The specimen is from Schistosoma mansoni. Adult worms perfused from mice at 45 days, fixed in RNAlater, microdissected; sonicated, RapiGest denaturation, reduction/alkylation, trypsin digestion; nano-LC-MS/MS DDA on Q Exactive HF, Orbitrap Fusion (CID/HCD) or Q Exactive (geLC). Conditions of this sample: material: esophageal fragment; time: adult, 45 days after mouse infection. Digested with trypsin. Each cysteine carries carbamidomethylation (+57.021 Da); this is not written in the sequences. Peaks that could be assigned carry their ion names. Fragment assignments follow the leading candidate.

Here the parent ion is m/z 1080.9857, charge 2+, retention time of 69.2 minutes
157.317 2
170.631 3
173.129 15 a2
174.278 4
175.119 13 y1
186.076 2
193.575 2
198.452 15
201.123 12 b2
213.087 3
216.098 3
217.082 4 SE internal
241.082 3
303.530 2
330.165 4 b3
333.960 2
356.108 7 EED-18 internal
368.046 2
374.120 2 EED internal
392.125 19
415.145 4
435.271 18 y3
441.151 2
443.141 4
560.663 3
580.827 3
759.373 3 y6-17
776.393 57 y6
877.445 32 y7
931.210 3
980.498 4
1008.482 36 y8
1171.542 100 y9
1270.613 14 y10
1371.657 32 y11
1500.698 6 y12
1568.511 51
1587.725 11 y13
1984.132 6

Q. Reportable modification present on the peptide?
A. No, none.

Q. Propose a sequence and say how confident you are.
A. SIEEDSETVYMTPEDFLR (99%)